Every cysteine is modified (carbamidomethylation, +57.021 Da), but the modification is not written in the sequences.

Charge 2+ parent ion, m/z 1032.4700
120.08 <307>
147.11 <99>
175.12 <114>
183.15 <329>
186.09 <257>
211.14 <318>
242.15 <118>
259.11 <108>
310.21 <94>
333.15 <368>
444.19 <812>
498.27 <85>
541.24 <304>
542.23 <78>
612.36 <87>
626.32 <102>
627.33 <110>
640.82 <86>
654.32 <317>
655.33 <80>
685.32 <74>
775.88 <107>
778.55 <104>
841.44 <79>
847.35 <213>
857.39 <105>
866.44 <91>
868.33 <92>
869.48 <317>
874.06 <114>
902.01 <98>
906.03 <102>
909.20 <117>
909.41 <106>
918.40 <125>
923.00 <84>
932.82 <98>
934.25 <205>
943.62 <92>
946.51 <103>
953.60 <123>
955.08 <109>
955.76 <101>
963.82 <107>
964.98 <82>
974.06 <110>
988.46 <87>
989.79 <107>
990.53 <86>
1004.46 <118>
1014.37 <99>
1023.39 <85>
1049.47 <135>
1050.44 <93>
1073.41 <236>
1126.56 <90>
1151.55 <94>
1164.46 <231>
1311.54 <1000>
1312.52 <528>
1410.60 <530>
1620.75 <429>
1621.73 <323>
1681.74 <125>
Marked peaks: 147.11: y1 +K; 847.35: y6; 918.40: y7 +A; 1164.46: y9 +DM; 1311.54: y10 +F; 1410.60: y11 +V; 1620.75: y13 +PL; 259.11: b2 +(pyro)-QF; 444.19: b4 +GQ; 541.24: b5 +P; 654.32: b6 +L; 310.21: internal-PLV; 333.15: internal-FGQ; 120.08: imm(F)
Call: (pyro)-QFGQPLVFDMAYENYMK
How sure: 0.99
Modified residues: cyclisation to pyroglutamate on the N-terminus; Precursor mass error: +4.2 ppm; Cleavages seen: 9 of 16; Precursor neutral mass: 2062.925 Da; Order not fixed by the main ion series: Q1-F2, G3-Q4, D9-M10, Y12-M16

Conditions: Source species: Homo sapiens. Sample details: run type: fraction series; strain: HEK293; material: cells; fraction: 09. Dissociation method: HCD.